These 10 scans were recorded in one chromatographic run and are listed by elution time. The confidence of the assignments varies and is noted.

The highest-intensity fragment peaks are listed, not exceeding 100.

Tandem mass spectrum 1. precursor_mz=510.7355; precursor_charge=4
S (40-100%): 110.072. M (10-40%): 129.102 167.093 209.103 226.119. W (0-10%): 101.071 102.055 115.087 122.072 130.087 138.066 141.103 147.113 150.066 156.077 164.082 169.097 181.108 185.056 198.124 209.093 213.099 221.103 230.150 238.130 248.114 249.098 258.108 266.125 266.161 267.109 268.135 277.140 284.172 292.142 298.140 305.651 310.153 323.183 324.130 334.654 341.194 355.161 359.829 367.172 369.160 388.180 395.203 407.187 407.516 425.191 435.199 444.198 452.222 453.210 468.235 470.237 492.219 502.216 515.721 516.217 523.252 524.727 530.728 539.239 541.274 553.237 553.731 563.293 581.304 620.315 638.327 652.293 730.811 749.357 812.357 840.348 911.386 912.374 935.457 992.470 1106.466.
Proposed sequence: HATKDDNEHPQEPAEH[Carbamidomethyl]K
ID confidence: 60%
Other contenders: HATKDDNEHPQEPAE[Carbamidomethyl]HK, probability 15%
Measured neutral mass: 2038.913 Da
Fragment ions, taking the likeliest candidate:
101.071,Q immonium
102.055,E immonium
110.072,H immonium
129.102,y(1)-H2O
130.087,y(1)-NH3
141.103,int PA-CO
147.113,y(1)
169.097,int PA
181.108,a(2)
198.124,int PQ-CO
209.103,b(2)
226.119,int PQ
230.150,int TK
249.098,int EH-H2O
258.108,int QE
267.109,int EH
268.135,b(5)-H2O^2+
277.140,b(5)^2+
292.142,b(3)-H2O
298.140,int EPA
310.153,b(3)
323.183,y(2)-H2O
324.130,int EH[Carbamidomethyl]
334.654,b(6)^2+
341.194,y(2)
355.161,int PQE
425.191,b(11)^3+
452.222,y(3)-H2O
453.210,y(3)-NH3
470.237,y(3)
492.219,int EHPQ
515.721,b(9)-H2O^2+
516.217,b(9)-NH3^2+
523.252,int PQEPA
524.727,b(9)^2+
541.274,y(4)
620.315,y(5)-H2O
638.327,y(5)
652.293,int PQEPAE
749.357,y(6)-H2O
911.386,b(8)

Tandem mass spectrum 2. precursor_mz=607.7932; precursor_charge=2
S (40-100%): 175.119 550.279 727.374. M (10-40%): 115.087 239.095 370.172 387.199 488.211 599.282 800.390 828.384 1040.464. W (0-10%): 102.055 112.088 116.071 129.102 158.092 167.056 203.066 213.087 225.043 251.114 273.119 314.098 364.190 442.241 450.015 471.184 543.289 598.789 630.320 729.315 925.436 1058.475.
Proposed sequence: DSERPSGVPDR
ID confidence: 75%
Measured neutral mass: 1213.572 Da
Fragment ions:
102.055,E immonium
112.088,R-NH3 immonium
158.092,y(1)-NH3
175.119,y(1)
203.066,b(2)
213.087,int PD
273.119,y(2)-NH3
314.098,b(3)-H2O
364.190,y(7)^2+
370.172,y(3)-NH3
387.199,y(3)
442.241,y(8)^2+
471.184,b(4)-NH3
488.211,b(4)
543.289,y(5)
550.279,y(10)^2+
598.789,prec-H2O^2+
599.282,prec-NH3^2+
630.320,y(6)
727.374,y(7)
729.315,b(7)
800.390,a(8)
828.384,b(8)
925.436,b(9)
1040.464,b(10)

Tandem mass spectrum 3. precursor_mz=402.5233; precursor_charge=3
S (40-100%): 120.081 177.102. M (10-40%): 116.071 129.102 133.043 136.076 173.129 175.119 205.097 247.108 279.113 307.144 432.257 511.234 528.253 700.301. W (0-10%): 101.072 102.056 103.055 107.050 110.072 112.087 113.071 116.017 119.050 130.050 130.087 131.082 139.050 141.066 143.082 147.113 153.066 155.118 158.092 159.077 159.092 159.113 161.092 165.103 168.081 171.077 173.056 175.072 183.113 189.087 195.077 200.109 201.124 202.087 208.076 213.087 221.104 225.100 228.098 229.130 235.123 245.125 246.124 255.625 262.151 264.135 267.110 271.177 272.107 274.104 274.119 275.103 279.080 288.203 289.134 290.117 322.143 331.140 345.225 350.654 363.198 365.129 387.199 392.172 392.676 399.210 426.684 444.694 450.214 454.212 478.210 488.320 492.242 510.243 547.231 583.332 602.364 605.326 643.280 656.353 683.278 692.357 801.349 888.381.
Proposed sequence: GFLSTGDEHSR
ID confidence: 99%
Mass error: +0.7 ppm
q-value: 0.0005
Source protein: Carboxylic ester hydrolase (LOC100050685, A0A9L0SFT5)
Protein positions: 177-187
Protein's organism: Equus caballus
Measured neutral mass: 1204.548 Da
Fragment ions:
102.056,E immonium
110.072,H immonium
112.087,R-NH3 immonium
120.081,F immonium
131.082,int TG-CO
141.066,int TG-H2O
158.092,y(1)-NH3
159.077,int TG
161.092,int ST-CO
171.077,int ST-H2O
173.056,int GD
173.129,int LS-CO
175.119,y(1)
177.102,a(2)
183.113,int LS-H2O
189.087,int ST
200.109,y(3)^2+
201.124,int LS
205.097,b(2)
225.100,int HS
245.125,y(2)-NH3
255.625,y(4)-H2O^2+
262.151,y(2)
267.110,int EH
274.104,int TGD
322.143,y(5)^2+
350.654,y(6)^2+
387.199,b(4)-H2O
392.172,y(7)-H2O^2+
399.210,y(3)
444.694,y(8)^2+
510.243,y(4)-H2O
528.253,y(4)
643.280,y(5)
683.278,y(6)-NH3
700.301,y(6)
801.349,y(7)
888.381,y(8)

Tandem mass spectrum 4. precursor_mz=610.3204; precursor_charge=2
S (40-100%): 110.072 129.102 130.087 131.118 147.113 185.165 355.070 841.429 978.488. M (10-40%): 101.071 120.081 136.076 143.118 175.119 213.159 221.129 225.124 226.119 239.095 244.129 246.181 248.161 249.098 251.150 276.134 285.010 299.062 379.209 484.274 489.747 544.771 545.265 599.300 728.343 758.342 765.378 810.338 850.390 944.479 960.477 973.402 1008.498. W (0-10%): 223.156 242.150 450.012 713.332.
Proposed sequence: LQHLEDTLTK and a sodium ion in place of a proton (+21.982 Da), position not fixed by the fragments
ID confidence: 90%
Measured neutral mass: 1218.626 Da
Fragment ions:
101.071,Q immonium
110.072,H immonium
129.102,y(1)-H2O
130.087,y(1)-NH3
147.113,y(1)
223.156,int HL-CO
225.124,b(2)-NH3
242.150,b(2)
248.161,y(2)
251.150,int HL
379.209,b(3)
489.747,y(8)^2+
544.771,y(9)-H2O^2+
545.265,y(9)-NH3^2+
599.300,y(5)
728.343,y(6)
758.342,b(6)
841.429,y(7)
960.477,y(8)-H2O
978.488,y(8)

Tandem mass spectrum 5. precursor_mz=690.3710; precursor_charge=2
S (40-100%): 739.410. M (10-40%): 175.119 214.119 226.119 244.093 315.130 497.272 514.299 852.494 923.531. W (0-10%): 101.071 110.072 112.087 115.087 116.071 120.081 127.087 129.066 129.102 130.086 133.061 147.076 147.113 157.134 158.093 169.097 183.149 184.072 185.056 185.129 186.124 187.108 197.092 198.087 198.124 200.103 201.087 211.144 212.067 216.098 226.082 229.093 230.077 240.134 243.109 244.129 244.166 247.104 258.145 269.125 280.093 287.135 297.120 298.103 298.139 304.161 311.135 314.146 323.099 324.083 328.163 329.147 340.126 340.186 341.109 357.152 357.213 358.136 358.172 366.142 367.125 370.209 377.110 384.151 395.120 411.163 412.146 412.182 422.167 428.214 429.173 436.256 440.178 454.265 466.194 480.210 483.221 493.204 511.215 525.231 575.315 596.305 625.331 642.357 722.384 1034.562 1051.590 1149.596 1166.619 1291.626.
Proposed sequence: VNN[Deamidated]QALPQPIER
ID confidence: 98%
Mass error: +5.0 ppm
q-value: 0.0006
Measured neutral mass: 1378.727 Da
Fragment ions:
101.071,Q immonium
112.087,R-NH3 immonium
157.134,int AL-CO
158.093,y(1)-NH3
175.119,y(1)
183.149,int LP-CO
185.129,int AL
186.124,a(2)
197.092,b(2)-NH3
198.124,int PQ-CO
200.103,int QA
211.144,int LP
214.119,b(2)
216.098,int N[Deamidated]Q-CO
226.119,int PQ
230.077,int NN[Deamidated]
244.093,int N[Deamidated]Q
287.135,y(2)-NH3
304.161,y(2)
311.135,b(3)-H2O
315.130,int N[Deamidated]QA
329.147,b(3)
340.186,int PIE
358.136,int NN[Deamidated]Q
370.209,y(6)^2+
428.214,int N[Deamidated]QAL
429.173,int NN[Deamidated]QA
436.256,int LPQP
440.178,b(4)-NH3
497.272,y(4)-NH3
511.215,b(5)-NH3
514.299,y(4)
625.331,y(5)-NH3
642.357,y(5)
722.384,y(6)-NH3
739.410,y(6)
852.494,y(7)
923.531,y(8)
1034.562,y(9)-NH3
1051.590,y(9)
1149.596,y(10)-NH3
1166.619,y(10)

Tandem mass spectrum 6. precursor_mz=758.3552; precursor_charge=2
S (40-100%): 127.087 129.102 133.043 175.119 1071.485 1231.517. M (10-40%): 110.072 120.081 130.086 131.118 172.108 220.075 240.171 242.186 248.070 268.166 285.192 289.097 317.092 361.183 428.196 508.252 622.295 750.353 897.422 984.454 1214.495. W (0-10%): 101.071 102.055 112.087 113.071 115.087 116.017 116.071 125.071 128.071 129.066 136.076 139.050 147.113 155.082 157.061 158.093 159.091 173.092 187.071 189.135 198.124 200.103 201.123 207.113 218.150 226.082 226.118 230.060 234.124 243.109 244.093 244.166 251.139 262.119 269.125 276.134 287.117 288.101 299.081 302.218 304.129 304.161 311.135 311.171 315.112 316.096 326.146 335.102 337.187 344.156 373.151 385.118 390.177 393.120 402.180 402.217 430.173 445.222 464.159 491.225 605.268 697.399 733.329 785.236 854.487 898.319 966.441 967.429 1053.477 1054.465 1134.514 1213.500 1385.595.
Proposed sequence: LK[Carbamyl]C[Carbamidomethyl]SSFQNFGER
ID confidence: 45%
Other contenders: [Carbamyl]-LKC[Carbamidomethyl]SSFQNFGER, probability 40%
Source protein: Albumin (ALB, P35747)
Protein positions: 221-232
Protein's organism: Equus caballus
Measured neutral mass: 1514.696 Da
Fragment ions, taking the likeliest candidate:
101.071,Q immonium
102.055,E immonium
112.087,R-NH3 immonium
120.081,F immonium
133.043,C(cam) immonium
158.093,y(1)-NH3
175.119,y(1)
187.071,int GE
220.075,int C[Carbamidomethyl]S-CO
230.060,int C[Carbamidomethyl]S-H2O
234.124,int NF-CO
243.109,int QN
248.070,int C[Carbamidomethyl]S
262.119,int NF
268.166,b(2)-NH3
276.134,int FQ
285.192,b(2)
304.161,y(2)
317.092,int C[Carbamidomethyl]SS-H2O
335.102,int C[Carbamidomethyl]SS
344.156,y(3)-NH3
361.183,y(3)
390.177,int FQN
428.196,b(3)-NH3
445.222,b(3)
491.225,y(4)-NH3
508.252,y(4)
605.268,y(5)-NH3
622.295,y(5)
733.329,y(6)-NH3
750.353,y(6)
897.422,y(7)
966.441,y(8)-H2O
967.429,y(8)-NH3
984.454,y(8)
1053.477,y(9)-H2O
1054.465,y(9)-NH3
1071.485,y(9)
1213.500,y(10)-H2O
1214.495,y(10)-NH3
1231.517,y(10)
1385.595,y(11)-NH3

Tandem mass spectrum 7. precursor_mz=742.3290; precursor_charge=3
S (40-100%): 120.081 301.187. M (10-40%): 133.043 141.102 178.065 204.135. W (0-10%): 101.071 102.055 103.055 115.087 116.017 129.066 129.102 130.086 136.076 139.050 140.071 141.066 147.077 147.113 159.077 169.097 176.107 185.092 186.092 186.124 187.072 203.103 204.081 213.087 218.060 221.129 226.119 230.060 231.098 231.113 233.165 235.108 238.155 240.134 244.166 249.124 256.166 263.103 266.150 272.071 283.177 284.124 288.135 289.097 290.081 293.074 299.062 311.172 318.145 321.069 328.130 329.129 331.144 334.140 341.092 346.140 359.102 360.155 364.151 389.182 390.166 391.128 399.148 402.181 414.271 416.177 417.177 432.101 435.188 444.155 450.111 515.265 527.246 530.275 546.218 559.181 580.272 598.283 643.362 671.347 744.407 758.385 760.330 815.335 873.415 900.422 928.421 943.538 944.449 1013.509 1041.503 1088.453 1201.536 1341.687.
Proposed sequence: not identified
Measured neutral mass: 2223.965 Da

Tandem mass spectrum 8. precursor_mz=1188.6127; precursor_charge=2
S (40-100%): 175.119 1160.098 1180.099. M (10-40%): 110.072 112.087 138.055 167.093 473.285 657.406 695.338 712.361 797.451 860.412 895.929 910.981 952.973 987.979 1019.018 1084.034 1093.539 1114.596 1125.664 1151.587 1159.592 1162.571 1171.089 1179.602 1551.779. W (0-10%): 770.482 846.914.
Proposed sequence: LPESERLPC[Carbamidomethyl]SENH[Carbamidomethyl]LALALNR
ID confidence: 55%
Other contenders: LPESERLPC[Carbamidomethyl]SE[Carbamidomethyl]NHLALALNR, probability 15%
Measured neutral mass: 2375.211 Da
Fragment ions, taking the likeliest candidate:
110.072,H immonium
112.087,R-NH3 immonium
175.119,y(1)
473.285,y(4)
657.406,y(6)
695.338,b(6)-NH3
712.361,b(6)
770.482,y(7)
860.412,b(14)^2+
895.929,b(15)^2+
910.981,y(15)^2+
987.979,b(17)^2+
1019.018,y(17)^2+
1179.602,prec-H2O^2+
1180.099,prec-NH3^2+
1551.779,y(13)

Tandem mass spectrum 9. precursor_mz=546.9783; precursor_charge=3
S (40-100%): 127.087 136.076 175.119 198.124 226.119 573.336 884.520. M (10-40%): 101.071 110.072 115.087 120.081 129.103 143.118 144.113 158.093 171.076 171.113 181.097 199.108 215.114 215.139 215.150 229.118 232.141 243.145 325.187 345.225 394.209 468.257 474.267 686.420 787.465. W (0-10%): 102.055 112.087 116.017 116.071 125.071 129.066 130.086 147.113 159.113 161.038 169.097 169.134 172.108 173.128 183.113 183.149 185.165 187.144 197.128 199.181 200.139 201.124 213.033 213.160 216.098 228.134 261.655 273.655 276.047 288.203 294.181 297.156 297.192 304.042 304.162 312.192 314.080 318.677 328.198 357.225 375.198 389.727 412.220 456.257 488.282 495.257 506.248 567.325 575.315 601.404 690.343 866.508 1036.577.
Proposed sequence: [Carbamyl]-KAPQVSTPTLVEIGR
ID confidence: 75%
Other contenders: K[Carbamyl]APQVSTPTLVEIGR, probability 10%
Measured neutral mass: 1637.913 Da
Fragment ions, taking the likeliest candidate:
101.071,Q immonium
102.055,E immonium
112.087,R-NH3 immonium
143.118,int IG-CO
144.113,a(1)
158.093,y(1)-NH3
169.097,int AP
171.113,int IG
172.108,b(1)
175.119,y(1)
181.097,int TP-H2O
185.165,int LV-CO
187.144,int TL-CO
197.128,int TL-H2O
199.108,int TP
200.139,int QV-CO
201.124,int VE-CO
213.160,int LV
215.114,y(2)-NH3
215.139,int TL
215.150,a(2)
226.119,b(2)-NH3
228.134,int QV
229.118,int VE
232.141,y(2)
243.145,b(2)
294.181,int PTL-H2O
297.156,int APQ
312.192,int PTL
318.677,b(6)-H2O^2+
325.187,int PQV
328.198,y(3)-NH3
345.225,y(3)
412.220,int PQVS
456.257,y(4)-H2O
468.257,b(4)
474.267,y(4)
567.325,b(5)
573.336,y(5)
686.420,y(6)
787.465,y(7)
866.508,y(8)-H2O
884.520,y(8)

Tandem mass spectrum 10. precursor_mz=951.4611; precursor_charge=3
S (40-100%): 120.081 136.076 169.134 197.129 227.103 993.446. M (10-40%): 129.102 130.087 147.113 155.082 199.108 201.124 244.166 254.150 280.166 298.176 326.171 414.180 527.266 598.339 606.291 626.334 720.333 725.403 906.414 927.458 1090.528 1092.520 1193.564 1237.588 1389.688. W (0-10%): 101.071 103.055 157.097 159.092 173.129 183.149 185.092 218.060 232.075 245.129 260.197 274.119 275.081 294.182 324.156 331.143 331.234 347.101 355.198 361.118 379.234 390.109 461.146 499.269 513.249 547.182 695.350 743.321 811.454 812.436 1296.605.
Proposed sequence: VPVGC[Carbamidomethyl]LVSN[Deamidated]YFPEPVTVSWNC[Carbamidomethyl]DALK
ID confidence: 98%
Mass error: +1.9 ppm
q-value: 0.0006
Source protein: Immunoglobulin heavy constant mu (IGHM, H9GZQ9)
Protein positions: 152-176
Protein's organism: Equus caballus
Measured neutral mass: 2851.361 Da
Fragment ions:
120.081,F immonium
129.102,y(1)-H2O
130.087,y(1)-NH3
136.076,Y immonium
147.113,y(1)
157.097,int VG
159.092,W immonium
169.134,a(2)
173.129,int VT-CO
197.129,b(2)
199.108,int PE-CO
201.124,int VT
218.060,int GC[Carbamidomethyl]
227.103,int PE
245.129,int FP
254.150,int PVG
260.197,y(2)
274.119,int SW
275.081,int NC[Carbamidomethyl]
280.166,int PVT-H2O
298.176,int PVT
324.156,int PEP
326.171,int EPV
331.143,int GC[Carbamidomethyl]L
331.234,y(3)
347.101,int C[Carbamidomethyl]DA
390.109,int NC[Carbamidomethyl]D
414.180,int PVGC[Carbamidomethyl]
461.146,int NC[Carbamidomethyl]DA
513.249,b(5)
527.266,int PVGC[Carbamidomethyl]L
598.339,a(6)
606.291,y(5)
626.334,b(6)
695.350,y(12)^2+
720.333,y(6)
725.403,b(7)
812.436,b(8)
906.414,y(7)
927.458,b(9)
993.446,y(8)
1090.528,b(10)
1092.520,y(9)
1193.564,y(10)
1237.588,b(11)
1389.688,y(12)

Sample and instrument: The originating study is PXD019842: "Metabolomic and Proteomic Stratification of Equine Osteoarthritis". Sample from Equus caballus. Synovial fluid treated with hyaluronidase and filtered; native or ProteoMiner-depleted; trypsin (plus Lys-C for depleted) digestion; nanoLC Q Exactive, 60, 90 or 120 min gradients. Conditions of this sample: material: synovial fluid; extract: native (no depletion). The digest was prepared with trypsin. Source instrument: Q Exactive.